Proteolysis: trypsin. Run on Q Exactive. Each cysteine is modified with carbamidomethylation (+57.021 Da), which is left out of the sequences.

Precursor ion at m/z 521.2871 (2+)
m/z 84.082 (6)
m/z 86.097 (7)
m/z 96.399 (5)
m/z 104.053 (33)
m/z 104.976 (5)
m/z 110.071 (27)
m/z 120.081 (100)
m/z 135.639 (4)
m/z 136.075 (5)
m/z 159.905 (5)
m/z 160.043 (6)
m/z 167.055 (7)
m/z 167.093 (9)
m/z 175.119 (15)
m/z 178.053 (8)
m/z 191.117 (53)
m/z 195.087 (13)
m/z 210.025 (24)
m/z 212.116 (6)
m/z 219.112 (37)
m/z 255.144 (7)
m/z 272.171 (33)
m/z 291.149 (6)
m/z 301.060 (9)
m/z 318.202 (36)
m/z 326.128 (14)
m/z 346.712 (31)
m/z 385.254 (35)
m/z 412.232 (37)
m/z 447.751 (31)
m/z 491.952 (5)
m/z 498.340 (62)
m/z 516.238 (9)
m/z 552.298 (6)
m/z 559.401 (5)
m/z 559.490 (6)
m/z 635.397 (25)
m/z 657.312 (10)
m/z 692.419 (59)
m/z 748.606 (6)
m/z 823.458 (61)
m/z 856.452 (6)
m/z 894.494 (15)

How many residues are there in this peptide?
Length: 9 residues.

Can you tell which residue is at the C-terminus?
R (arginine).

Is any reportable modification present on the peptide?
Modifications to report: none.

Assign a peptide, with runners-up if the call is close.
* FAMGHILPR [0.99]

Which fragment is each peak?
120.081	F immonium
498.340	y4
823.458	y7
692.419	y6
191.117	a2
219.112	b2
412.232	y7(2+)
318.202	y5(2+)
385.254	y3
104.053	M immonium
272.171	y2
447.751	y8(2+)
346.712	y6(2+)
110.071	H immonium
635.397	y5
175.119	y1
894.494	y8
326.128	int(MGH)
195.087	int(GH)
657.312	b6
167.093	int(GH-28)
86.097	L/I immonium
255.144	y2-17